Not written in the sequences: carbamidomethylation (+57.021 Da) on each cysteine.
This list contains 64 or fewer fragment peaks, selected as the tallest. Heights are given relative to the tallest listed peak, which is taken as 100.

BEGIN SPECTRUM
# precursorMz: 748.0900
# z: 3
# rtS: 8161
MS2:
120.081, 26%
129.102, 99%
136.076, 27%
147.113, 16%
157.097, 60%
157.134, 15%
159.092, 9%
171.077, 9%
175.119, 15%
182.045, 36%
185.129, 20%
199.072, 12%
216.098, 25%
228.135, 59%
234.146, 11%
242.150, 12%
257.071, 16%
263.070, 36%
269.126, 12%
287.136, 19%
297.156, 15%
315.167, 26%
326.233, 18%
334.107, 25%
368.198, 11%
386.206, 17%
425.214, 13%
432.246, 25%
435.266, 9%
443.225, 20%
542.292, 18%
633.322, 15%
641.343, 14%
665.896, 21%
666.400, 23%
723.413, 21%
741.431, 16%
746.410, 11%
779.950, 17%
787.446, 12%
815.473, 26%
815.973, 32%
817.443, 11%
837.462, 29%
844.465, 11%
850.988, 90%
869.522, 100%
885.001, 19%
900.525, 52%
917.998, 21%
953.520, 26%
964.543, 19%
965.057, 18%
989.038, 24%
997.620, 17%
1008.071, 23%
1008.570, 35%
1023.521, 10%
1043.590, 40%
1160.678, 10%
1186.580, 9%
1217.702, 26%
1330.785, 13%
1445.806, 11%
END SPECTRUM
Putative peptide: [Carbamyl]-IASQVAALDLGYKPGVEAIRK
Match probability: 0.99
Chemical formula: C100H168N28O30
Monoisotopic mass: 2241.2481 Da
Mass error: +0.0 ppm
Explained intensity: 67%
Species: Homo sapiens
Precursor neutral mass: 2241.248 Da
Fragment annotation: 147.11 y1 +K, 869.52 y8, 435.27 y8²⁺, 997.62 y9 +K, 1160.68 y10 +Y, 1217.70 y11 +G, 1330.79 y12 +L, 665.90 y12²⁺, 1445.81 y13 +D, 723.41 y13²⁺, 779.95 y14²⁺ +L, 815.47 y15²⁺ +A, 850.99 y16²⁺ +A, 900.53 y17²⁺ +V, 1008.07 y19²⁺ +SQ, 1043.59 y20²⁺ +A, 157.10 b1 +[Carbamyl]-I, 228.14 b2 +A, 315.17 b3 +S, 443.23 b4 +Q, 542.29 b5 +V, 297.16 b3-H2O, 425.21 b4-H2O, 129.10 a1, 157.13 AL-CO internal, 185.13 AL internal, 216.10 SQ internal, 242.15 VAA internal, 269.13 ASQ-H2O internal, 287.14 ASQ internal, 386.21 ASQV internal, 136.08 imm. Y, 666.40 y12²⁺ iso1, 815.97 y15²⁺ iso1, 1008.57 y19²⁺ iso1

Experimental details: The material is from Homo sapiens. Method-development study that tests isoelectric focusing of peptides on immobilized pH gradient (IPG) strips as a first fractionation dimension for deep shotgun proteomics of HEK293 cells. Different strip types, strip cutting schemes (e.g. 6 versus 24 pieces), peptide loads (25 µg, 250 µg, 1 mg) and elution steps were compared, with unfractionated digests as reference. Proteolysis: trypsin. Fragmented using HCD.